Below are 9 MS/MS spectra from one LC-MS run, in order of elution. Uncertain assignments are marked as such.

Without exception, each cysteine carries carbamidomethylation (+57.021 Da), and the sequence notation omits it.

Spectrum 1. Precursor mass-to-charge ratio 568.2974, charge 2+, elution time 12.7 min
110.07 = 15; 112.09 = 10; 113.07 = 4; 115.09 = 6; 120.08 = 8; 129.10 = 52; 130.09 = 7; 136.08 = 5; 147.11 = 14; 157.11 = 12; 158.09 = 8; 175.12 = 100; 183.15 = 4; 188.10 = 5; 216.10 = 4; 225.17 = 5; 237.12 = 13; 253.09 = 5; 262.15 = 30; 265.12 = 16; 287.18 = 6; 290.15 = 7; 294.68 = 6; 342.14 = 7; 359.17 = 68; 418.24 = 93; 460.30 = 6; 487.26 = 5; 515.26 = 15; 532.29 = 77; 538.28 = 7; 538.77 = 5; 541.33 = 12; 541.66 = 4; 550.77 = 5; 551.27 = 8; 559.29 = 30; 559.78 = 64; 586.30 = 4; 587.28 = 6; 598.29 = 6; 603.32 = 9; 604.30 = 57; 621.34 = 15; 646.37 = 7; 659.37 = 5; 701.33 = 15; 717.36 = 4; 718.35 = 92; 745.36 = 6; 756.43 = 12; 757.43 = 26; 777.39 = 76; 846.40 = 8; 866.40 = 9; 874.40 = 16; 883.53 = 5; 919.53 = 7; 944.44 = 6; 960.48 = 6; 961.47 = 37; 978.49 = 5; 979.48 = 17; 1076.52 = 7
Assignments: imm(R-NH3) at 112.09, imm(F) at 120.08, y1-H2O at 157.11, y1-NH3 at 158.09, y1 at 175.12, y2 at 290.15, y3 at 418.24, b4-NH3 at 515.26, b4 at 532.29, precursor-H2O 2+ at 559.29, precursor-NH3 2+ at 559.78, b5-NH3 at 586.30, y5-NH3 at 587.28, b5 at 603.32, y5 at 604.30, b6-NH3 at 701.33, b6 at 718.35, y7 at 866.40, b8-NH3 at 944.44, b8 at 961.47, y8 at 979.48
Potential peptides: {"RLFDAN[Deamidated]KDR": "99%"}
PTMs: deamidation on N6
Species: Homo sapiens

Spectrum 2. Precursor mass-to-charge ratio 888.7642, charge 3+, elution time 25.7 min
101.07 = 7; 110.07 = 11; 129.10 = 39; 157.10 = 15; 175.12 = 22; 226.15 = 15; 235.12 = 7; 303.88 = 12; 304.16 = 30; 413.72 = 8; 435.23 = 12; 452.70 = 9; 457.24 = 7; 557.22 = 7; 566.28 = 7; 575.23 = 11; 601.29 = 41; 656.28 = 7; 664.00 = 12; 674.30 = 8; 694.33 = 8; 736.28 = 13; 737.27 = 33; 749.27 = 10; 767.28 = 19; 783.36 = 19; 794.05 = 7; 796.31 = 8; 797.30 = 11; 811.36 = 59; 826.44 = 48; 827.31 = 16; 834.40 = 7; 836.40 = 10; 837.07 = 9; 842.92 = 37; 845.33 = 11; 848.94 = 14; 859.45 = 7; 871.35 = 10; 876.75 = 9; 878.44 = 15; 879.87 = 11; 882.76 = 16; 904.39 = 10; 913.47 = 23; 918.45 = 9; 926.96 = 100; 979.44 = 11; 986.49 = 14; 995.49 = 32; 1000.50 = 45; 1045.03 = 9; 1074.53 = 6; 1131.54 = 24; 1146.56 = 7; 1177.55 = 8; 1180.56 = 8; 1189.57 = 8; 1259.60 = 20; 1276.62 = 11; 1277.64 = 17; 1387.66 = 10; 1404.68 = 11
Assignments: imm(Q) at 101.07, imm(H) at 110.07, a2 at 129.10, b2 at 157.10, y1 at 175.12, int(PK) at 226.15, int(HP) at 235.12, y2 at 304.16, y7 2+ at 413.72, y8 2+ at 457.24, b6-H2O at 557.22, y10 2+ at 566.28, b6 at 575.23, y5 at 601.29, b7-H2O at 656.28, b7 at 674.30, y12 2+ at 694.33, a8 at 783.36, b8 at 811.36, y7 at 826.44, y15-NH3 2+ at 834.40, y23 3+ at 836.40, y15 2+ at 842.92, y16 2+ at 878.44, precursor-NH3 3+ at 882.76, y8 at 913.47, y17-NH3 2+ at 918.45, y17 2+ at 926.96, b10 at 979.44, y18-H2O 2+ at 986.49, y18 2+ at 995.49, y9 at 1000.50, y19 2+ at 1045.03, y10 at 1131.54, b12 at 1177.55, b23 2+ at 1180.56, y22 2+ at 1189.57, y11 at 1259.60, b13 at 1276.62, y12 at 1387.66, b14 at 1404.68
Potential peptides: {"GVESSDVHPAPTVQQMSSPKPAEER isolated at M+1": "99%"}
PTMs: none
Species: Homo sapiens

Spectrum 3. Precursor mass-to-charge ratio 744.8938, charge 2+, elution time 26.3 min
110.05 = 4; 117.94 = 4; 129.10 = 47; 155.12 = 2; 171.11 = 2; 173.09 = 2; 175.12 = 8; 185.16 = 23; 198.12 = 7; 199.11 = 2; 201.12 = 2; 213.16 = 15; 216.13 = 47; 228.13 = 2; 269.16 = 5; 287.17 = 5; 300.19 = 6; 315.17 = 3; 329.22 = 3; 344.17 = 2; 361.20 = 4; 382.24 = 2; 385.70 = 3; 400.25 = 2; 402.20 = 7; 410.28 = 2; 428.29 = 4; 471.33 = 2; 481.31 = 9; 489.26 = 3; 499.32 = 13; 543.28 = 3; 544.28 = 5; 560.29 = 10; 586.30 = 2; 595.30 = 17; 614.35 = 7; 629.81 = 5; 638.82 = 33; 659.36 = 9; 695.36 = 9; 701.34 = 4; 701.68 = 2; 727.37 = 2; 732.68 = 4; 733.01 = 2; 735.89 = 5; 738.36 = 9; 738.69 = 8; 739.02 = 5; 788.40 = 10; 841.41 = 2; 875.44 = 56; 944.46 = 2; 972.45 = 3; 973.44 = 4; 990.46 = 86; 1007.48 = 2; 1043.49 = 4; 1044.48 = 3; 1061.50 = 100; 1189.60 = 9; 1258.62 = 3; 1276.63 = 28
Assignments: int(VA) at 171.11, y1 at 175.12, a2 at 185.16, int(SK-H2O) at 198.12, int(LS) at 201.12, b2 at 213.16, int(SK) at 216.13, int(SKA-H2O) at 269.16, int(SKA) at 287.17, b3 at 300.19, int(KAN[Deamidated]) at 315.17, int(LSK) at 329.22, y2-NH3 at 344.17, y2 at 361.20, y6-H2O 2+ at 385.70, int(LSKA) at 400.25, int(SKAN[Deamidated]) at 402.20, b4-H2O at 410.28, b4 at 428.29, a5 at 471.33, b5-H2O at 481.31, y3 at 489.26, b5 at 499.32, y4 at 560.29, y10-H2O 2+ at 586.30, y10 2+ at 595.30, b6 at 614.35, y11-H2O 2+ at 629.81, y11 2+ at 638.82, y5 at 659.36, y12 2+ at 695.36, precursor-H2O 2+ at 735.89, y6 at 788.40, y7 at 875.44, y8-H2O at 972.45, y8-NH3 at 973.44, y8 at 990.46, y9-H2O at 1043.49, y9-NH3 at 1044.48, y9 at 1061.50, y10 at 1189.60, y11-H2O at 1258.62, y11 at 1276.63
Potential peptides: {"VLSKAN[Deamidated]SEVAQWR": "99%"}
PTMs: deamidation on N6

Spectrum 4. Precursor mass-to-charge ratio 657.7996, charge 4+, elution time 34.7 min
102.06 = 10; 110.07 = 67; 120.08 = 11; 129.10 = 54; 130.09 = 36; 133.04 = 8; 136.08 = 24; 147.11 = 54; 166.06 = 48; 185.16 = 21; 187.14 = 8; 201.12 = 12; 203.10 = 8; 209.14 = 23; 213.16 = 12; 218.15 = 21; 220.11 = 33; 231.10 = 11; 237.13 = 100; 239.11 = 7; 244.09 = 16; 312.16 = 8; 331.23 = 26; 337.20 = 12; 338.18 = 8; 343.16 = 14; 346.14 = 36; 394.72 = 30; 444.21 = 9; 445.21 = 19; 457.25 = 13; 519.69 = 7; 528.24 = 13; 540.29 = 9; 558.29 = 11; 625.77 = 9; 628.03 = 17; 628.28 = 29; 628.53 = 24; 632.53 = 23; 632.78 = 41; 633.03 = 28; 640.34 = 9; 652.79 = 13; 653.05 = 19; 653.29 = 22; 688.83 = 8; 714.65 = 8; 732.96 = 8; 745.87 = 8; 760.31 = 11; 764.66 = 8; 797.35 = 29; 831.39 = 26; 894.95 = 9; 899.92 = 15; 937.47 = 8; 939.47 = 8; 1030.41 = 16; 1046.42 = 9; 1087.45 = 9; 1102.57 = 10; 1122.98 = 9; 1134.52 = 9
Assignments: nothing assigned
Potential peptides: no reliable match

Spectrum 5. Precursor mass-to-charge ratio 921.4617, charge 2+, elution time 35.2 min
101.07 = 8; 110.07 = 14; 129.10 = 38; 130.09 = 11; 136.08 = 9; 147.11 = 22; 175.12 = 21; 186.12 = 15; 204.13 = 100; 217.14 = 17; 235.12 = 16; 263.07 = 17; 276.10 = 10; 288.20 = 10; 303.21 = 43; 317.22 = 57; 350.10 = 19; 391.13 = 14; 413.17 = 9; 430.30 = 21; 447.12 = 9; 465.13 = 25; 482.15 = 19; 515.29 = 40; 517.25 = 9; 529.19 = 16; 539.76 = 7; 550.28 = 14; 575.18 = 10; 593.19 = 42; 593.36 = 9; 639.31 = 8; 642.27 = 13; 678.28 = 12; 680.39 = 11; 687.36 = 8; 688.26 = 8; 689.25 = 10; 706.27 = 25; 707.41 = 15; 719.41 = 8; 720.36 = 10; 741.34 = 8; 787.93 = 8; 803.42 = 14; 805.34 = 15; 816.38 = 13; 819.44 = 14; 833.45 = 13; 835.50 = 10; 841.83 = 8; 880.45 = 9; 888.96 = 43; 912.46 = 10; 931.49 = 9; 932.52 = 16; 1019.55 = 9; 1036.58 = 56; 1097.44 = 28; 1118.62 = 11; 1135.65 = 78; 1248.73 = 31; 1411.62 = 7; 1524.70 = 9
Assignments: imm(Q) at 101.07, y1-H2O at 129.10, y1-NH3 at 130.09, imm(Y) at 136.08, y1 at 147.11, y2-H2O at 186.12, y2 at 204.13, int(DM[Oxidation]) at 263.07, y3 at 317.22, b3 at 350.10, int(M[Oxidation]DQ) at 391.13, y4 at 430.30, b4-H2O at 447.12, b4 at 465.13, b5-CH4SO at 529.19, b5-H2O at 575.18, b5 at 593.19, y5 at 593.36, b6-CH4SO at 642.27, a6 at 678.28, y12-NH3 2+ at 680.39, b6-H2O at 688.26, b6-NH3 at 689.25, b6 at 706.27, y6 at 707.41, b7-CH4SO at 741.34, b7 at 805.34, y7 at 835.50, precursor-CH4SO 2+ at 888.96, y9-NH3 at 1019.55, y9 at 1036.58, y10-NH3 at 1118.62, y10 at 1135.65, y11 at 1248.73, b12 at 1411.62, b13 at 1524.70
Potential peptides: {"SDM[Oxidation]DQIVNSKNYLIGK isolated at M+1": "99%"}
PTMs: oxidation on M3
Species: Homo sapiens

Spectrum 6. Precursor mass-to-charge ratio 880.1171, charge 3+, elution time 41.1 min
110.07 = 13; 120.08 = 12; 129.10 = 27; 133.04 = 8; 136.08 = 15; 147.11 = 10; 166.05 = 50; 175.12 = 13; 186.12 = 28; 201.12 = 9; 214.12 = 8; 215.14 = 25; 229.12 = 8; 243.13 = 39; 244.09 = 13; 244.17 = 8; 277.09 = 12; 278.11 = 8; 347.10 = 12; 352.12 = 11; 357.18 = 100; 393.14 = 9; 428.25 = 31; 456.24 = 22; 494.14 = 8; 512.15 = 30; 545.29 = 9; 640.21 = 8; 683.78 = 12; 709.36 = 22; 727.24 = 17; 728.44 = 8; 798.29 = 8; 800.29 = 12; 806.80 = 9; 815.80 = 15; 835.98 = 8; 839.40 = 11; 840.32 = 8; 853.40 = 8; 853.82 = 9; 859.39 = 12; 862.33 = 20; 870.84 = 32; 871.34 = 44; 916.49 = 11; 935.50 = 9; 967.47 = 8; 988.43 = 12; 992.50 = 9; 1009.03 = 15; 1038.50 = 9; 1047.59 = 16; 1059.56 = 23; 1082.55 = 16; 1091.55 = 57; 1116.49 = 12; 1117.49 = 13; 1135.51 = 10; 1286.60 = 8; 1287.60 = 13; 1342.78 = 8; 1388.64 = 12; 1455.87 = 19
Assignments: imm(C(cam)) at 133.04, y1 at 166.05, int(NV-CO) at 186.12, int(IS) at 201.12, int(NV) at 214.12, a2 at 215.14, b2 at 243.13, int(EN) at 244.09, y2-H2O at 277.09, int(CGE) at 347.10, y3 at 352.12, b3 at 357.18, a4 at 428.25, b4 at 456.24, y4-H2O at 494.14, y4 at 512.15, y5 at 640.21, y6 at 727.24, y7 at 840.32, y18 2+ at 992.50, y20-CH4SO 2+ at 1059.56, y20-H2O 2+ at 1082.55, y20 2+ at 1091.55, y10-H2O at 1117.49, y10 at 1135.51
Potential peptides: {"IENVPTGPNNKPKLPVVISQCGEM[Oxidation] isolated at M+1": "90%"}
PTMs: oxidation on M24
Species: Homo sapiens

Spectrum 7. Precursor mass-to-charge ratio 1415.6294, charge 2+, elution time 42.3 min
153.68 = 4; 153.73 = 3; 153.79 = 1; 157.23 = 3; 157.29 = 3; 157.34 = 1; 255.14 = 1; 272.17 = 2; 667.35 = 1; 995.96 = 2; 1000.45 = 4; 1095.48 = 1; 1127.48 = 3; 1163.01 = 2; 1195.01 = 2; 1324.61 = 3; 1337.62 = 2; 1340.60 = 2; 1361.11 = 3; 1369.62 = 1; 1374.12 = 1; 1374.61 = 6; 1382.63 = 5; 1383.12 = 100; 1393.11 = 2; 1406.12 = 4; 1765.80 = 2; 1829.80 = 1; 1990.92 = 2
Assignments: y2-NH3 at 255.14, y2 at 272.17, b9 at 1000.45, precursor-CH4SO 2+ at 1382.63, precursor-CH4SO 2+ isotope at 1383.12, precursor-NH3 2+ at 1406.12
Potential peptides: {"TIPEACRGDMM[Oxidation]CVNQNGGYLCIPR isolated at M+2": "30%", "TIPEACRGDM[Oxidation]MCVNQNGGYLCIPR isolated at M+2": "25%", "TIPEACRGDMM[Oxidation]CVNQN[Deamidated]GGYLCIPR isolated at M+1": "5%", "none of these": "40%"}

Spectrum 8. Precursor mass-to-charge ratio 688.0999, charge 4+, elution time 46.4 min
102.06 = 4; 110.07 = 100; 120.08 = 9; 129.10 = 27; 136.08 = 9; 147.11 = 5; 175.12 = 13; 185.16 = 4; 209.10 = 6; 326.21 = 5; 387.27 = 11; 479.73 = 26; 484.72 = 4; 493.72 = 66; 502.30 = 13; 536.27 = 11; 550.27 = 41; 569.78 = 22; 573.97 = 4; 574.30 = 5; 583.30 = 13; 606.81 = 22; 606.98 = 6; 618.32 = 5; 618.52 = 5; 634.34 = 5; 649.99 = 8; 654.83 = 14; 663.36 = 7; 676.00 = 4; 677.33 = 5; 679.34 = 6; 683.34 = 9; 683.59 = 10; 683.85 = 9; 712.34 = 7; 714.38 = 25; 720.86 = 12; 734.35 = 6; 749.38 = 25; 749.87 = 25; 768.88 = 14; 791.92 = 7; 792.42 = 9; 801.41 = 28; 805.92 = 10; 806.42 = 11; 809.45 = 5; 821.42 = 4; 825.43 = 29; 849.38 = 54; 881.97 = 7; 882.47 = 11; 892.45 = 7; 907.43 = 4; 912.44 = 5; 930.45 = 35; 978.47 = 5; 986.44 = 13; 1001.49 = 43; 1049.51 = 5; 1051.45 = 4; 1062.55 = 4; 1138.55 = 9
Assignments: imm(E) at 102.06, imm(H) at 110.07, imm(F) at 120.08, y1 at 175.12, int(HA) at 209.10, y3 at 387.27, b9-H2O 2+ at 484.72, b9 2+ at 493.72, y4 at 502.30, b10 2+ at 550.27, y10 2+ at 569.78, b16 3+ at 583.30, b11 2+ at 606.81, b17 3+ at 606.98, b18 3+ at 649.99, y12 2+ at 654.83, b12 2+ at 663.36, b6 at 677.33, precursor-H2O 4+ at 683.34, precursor-NH3 4+ at 683.59, precursor-NH3 4+ isotope at 683.85, y13 2+ at 712.34, y6 at 714.38, b13 2+ at 720.86, b7 at 734.35, b14 2+ at 749.38, b14 2+ isotope at 749.87, y14 2+ at 768.88, y7 at 801.41, b15 2+ at 805.92, b15 2+ isotope at 806.42, y15 2+ at 825.43, b8 at 849.38, y16 2+ at 881.97, y16 2+ isotope at 882.47, y8-H2O at 912.44, y8 at 930.45, b9 at 986.44, y9 at 1001.49, y10 at 1138.55
Potential peptides: {"RNFTSAGDHIIIDGLHAESPDDLVR isolated at M+1": "99%"}
PTMs: none
Species: Homo sapiens

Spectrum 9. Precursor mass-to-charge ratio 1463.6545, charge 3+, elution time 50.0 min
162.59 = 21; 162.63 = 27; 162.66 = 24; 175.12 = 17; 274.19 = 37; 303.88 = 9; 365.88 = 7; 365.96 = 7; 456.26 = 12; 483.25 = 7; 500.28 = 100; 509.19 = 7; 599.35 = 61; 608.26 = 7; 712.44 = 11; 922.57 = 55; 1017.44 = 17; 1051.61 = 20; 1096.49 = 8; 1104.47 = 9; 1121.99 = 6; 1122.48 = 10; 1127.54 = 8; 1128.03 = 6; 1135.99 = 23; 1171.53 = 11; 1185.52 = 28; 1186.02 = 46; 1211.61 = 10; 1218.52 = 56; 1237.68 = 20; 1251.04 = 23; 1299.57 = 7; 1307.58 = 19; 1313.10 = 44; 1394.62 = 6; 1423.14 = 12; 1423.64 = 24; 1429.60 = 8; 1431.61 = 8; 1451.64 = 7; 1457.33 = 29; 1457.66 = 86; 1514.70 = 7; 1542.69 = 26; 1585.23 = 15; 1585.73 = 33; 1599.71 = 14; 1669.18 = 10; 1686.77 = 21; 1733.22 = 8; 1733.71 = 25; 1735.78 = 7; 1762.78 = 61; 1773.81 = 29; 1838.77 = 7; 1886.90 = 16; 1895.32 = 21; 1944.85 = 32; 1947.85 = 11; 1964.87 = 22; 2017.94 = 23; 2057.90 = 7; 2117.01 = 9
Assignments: y1 at 175.12, y2 at 274.19, b4 at 456.26, y4-NH3 at 483.25, y4 at 500.28, int(PCNH) at 509.19, y5 at 599.35, int(PCNHV) at 608.26, y6 at 712.44, y8 at 922.57, b9 at 1017.44, y9 at 1051.61, b10 at 1104.47, y19 2+ at 1127.54, b20 2+ at 1135.99, b21 2+ at 1185.52, b21 2+ isotope at 1186.02, b11 at 1218.52, y11 at 1237.68, b22 2+ at 1251.04, b23 2+ at 1307.58, y22 2+ at 1313.10, y23 2+ at 1394.62, y24 2+ at 1423.14, y24 2+ isotope at 1423.64, b13 at 1429.60, a14 at 1514.70, b14 at 1542.69, y27 2+ at 1585.23, y27 2+ isotope at 1585.73, b15 at 1599.71, y14 at 1686.77, b16 at 1762.78, y15 at 1773.81, y16 at 1886.90, y17 at 2017.94, y36-NH3 2+ at 2057.90, y18 at 2117.01
Potential peptides: {"VRAEGQSCESNPNLGYPCNHVMLSCCEGEEPLIVPEVR isolated at M+2": "90%"}
PTMs: only the fixed ones
Species: Homo sapiens

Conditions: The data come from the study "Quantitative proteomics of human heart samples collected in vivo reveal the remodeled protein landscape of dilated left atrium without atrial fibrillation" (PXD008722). The sample material stems from Homo sapiens. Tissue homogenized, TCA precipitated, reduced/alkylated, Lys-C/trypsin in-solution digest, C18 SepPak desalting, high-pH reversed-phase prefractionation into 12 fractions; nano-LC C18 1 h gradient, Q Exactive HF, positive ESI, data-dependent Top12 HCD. Conditions of this sample: material: right atrium biopsy; clinical group: mitral valve regurgitation; fraction: 11. Protease for the digest: trypsin. Fragmentation | HCD.